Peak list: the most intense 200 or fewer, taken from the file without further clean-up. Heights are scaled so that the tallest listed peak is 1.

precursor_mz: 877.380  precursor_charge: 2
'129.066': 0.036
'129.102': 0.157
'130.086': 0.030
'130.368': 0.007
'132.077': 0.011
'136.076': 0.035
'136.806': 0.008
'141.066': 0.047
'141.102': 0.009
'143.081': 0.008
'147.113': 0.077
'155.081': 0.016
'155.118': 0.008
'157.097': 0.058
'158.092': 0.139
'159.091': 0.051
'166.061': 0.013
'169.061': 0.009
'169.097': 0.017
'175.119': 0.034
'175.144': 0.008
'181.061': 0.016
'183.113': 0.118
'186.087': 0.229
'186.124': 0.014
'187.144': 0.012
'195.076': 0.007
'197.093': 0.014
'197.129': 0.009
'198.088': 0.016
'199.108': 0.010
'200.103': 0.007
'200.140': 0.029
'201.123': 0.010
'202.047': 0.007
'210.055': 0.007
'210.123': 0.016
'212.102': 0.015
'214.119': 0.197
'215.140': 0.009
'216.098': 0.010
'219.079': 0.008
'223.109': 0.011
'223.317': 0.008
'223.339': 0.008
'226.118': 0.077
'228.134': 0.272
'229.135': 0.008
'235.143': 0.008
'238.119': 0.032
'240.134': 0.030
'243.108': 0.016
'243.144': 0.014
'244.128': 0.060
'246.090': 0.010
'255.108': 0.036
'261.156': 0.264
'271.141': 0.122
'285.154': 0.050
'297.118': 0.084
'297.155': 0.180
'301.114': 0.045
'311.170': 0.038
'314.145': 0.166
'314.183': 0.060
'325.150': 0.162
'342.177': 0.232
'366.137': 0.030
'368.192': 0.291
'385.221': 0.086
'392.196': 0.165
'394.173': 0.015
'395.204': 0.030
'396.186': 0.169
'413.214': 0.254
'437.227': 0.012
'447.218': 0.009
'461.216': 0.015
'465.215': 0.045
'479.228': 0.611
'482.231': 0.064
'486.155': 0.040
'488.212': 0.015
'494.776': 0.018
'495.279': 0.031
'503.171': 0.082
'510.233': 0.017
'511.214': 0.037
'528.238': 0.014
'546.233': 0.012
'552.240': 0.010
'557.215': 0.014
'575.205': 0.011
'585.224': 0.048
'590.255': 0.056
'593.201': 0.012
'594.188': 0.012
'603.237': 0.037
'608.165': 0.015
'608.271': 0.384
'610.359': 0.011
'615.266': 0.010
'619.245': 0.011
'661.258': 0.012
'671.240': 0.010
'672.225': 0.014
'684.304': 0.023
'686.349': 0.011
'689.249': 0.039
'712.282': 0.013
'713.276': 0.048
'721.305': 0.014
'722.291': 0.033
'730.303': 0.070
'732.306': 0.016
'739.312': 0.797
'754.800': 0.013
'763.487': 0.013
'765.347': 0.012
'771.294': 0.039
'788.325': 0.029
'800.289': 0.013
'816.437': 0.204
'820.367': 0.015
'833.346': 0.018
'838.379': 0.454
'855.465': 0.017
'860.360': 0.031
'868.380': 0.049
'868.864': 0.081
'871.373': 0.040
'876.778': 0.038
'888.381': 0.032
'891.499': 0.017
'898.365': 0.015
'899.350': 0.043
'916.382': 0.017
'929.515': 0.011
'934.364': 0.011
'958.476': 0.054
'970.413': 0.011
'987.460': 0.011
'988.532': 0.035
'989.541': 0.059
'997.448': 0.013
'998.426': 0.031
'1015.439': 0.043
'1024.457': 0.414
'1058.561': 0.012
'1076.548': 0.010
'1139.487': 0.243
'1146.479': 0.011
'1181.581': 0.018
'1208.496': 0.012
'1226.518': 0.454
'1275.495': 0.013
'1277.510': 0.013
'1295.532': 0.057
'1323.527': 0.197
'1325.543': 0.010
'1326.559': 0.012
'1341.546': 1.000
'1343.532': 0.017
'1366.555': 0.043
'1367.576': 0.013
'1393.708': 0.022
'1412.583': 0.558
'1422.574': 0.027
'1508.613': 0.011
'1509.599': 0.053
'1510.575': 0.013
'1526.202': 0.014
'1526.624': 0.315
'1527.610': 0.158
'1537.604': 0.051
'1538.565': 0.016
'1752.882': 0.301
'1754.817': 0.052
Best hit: AGVNAS[Formyl]SDWVMESMNK, 0.90
Chemical formula: C72H112N20O27S2 | Theoretical neutral mass: 1752.7447 Da | Matched intensity: 71% | Order not shown by the fragments: A1-G2
Fragment assignments:
- 129.066: b2
- 129.102: y1-18
- 130.086: y1-17
- 147.113: y1
- 157.097: int. GV
- 158.092: int. NA-28
- 159.091: imm(W)
- 186.087: int. NA
- 186.124: int. VN-28
- 200.140: a3
- 210.123: b3-18
- 214.119: int. VN
- 219.079: int. SM
- 228.134: b3
- 229.135: b3 M+1
- 243.144: y2-18
- 244.128: y2-17
- 246.090: int. MN
- 261.156: y2
- 271.141: int. GVN
- 285.154: int. VNA
- 301.114: int. NAS[Formyl]
- 314.183: a4
- 325.150: b4-17
- 342.177: b4
- 385.221: a5
- 392.196: y3
- 395.204: b5-18
- 396.186: b5-17
- 413.214: b5
- 461.216: y4-18
- 479.228: y4
- 488.212: int. SDWV
- 510.233: b6-18
- 511.214: b6-17
- 528.238: b6
- 590.255: y5-18
- 608.271: y5
- 713.276: b8-17
- 721.305: y6-18
- 722.291: y6-17
- 730.303: b8
- 739.312: y6
- 820.367: y7-18
- 833.346: y15-17^2+
- 838.379: y7
- 868.380: parent-18^2+
- 868.864: parent-17^2+
- 888.381: a9
- 898.365: b9-18
- 899.350: b9-17
- 916.382: b9
- 998.426: b10-17
- 1015.439: b10
- 1024.457: y8
- 1139.487: y9
- 1146.479: b11
- 1208.496: y10-18
- 1226.518: y10
- 1323.527: y11-18
- 1341.546: y11
- 1412.583: y12
- 1508.613: y13-18
- 1509.599: y13-17
- 1526.624: y13

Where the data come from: Sample organism: Arabidopsis thaliana. Conditions of this sample: strain: Col-0; material: root; treatment: biotin 150 µM, 1 h; extract: streptavidin pull-down of biotinylated proteins. Digestion enzyme: trypsin. Instrument used: Q Exactive HF. The software merged each recognised isotope cluster into one peak at charge 1.